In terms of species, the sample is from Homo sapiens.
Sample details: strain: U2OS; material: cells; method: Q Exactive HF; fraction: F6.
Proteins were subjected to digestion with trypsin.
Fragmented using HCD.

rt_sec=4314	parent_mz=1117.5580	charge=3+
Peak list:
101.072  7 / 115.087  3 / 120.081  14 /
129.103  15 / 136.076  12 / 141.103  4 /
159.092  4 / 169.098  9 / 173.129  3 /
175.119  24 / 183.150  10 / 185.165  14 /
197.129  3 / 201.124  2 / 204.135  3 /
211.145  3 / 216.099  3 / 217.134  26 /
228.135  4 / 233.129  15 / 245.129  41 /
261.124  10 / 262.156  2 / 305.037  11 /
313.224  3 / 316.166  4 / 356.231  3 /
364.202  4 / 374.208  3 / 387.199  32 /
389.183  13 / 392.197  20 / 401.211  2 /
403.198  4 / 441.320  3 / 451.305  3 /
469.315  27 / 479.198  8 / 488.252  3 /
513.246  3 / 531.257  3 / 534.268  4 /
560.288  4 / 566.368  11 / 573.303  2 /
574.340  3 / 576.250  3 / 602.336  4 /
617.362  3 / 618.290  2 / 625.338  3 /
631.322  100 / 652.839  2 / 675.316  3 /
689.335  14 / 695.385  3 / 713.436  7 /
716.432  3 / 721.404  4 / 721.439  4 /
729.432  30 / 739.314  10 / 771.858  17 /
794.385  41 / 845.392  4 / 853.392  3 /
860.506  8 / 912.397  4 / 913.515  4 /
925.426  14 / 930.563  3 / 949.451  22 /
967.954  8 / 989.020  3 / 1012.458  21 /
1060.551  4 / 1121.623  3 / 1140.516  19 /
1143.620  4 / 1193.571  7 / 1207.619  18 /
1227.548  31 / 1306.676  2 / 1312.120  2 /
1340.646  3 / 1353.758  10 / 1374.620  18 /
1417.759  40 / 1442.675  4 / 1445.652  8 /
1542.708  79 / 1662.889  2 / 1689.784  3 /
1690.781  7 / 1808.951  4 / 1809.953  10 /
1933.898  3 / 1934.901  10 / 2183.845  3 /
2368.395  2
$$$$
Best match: KVGALPYPSM[+15.9949]FPLPFFPAFSQSMYPFPDR, confident
Mods: oxidation on M10 | Share of listed intensity explained: 79% | Bond coverage: 22 of 28 | Protein's organism: Homo sapiens | Order not shown by the fragments: K1-A4, P8-S9, P14-F15, P27-D28
Annotated peaks: 101.072 [imm(Q)]; 120.081 [imm(F)]; 136.076 [imm(Y)]; 141.103 [internal PA-CO]; 169.098 [internal PA]; 175.119 [y(1)+]; 211.145 [b(2)-NH3+]; 216.099 [internal SQ]; 217.134 [internal FP-CO]; 228.135 [internal VGA]; 233.129 [internal PY-CO]; 245.129 [internal FP]; 261.124 [internal PY]; 316.166 [y(5)++]; 356.231 [b(4)+]; 374.208 [internal LPY]; 387.199 [y(3)+]; 389.183 [y(6)-NH3++]; 392.197 [internal PFF]; 403.198 [internal PAFS]; 441.320 [a(5)+]; 451.305 [b(5)-H2O+]; 469.315 [b(5)+]; 479.198 [internal PSM[+15.9949]F]; 531.257 [internal PAFSQ]; 534.268 [y(4)+]; 560.288 [internal PFFPA]; 566.368 [b(6)+]; 576.250 [internal PSM[+15.9949]FP]; 602.336 [internal PLPFF]; 618.290 [internal PAFSQS]; 631.322 [y(5)+]; 652.839 [b(12)++]; 689.335 [internal PSM[+15.9949]FPL]; 729.432 [b(7)+]; 739.314 [internal PYPSM[+15.9949]F]; 771.858 [y(13)++]; 794.385 [y(6)+]; 845.392 [y(14)++]; 913.515 [b(9)+]; 925.426 [y(7)+]; 989.020 [b(18)++]; 1012.458 [y(8)+]; 1060.551 [b(10)+]; 1140.516 [y(9)+]; 1143.620 [b(11)-CH4SO+]; 1207.619 [b(11)+]; 1227.548 [y(10)+]; 1353.758 [b(13)-CH4SO+]; 1374.620 [y(11)+]; 1417.759 [b(13)+]; 1445.652 [y(12)+]; 1542.708 [y(13)+]; 1689.784 [y(14)+]; 1808.951 [b(16)+]; 1933.898 [y(16)+]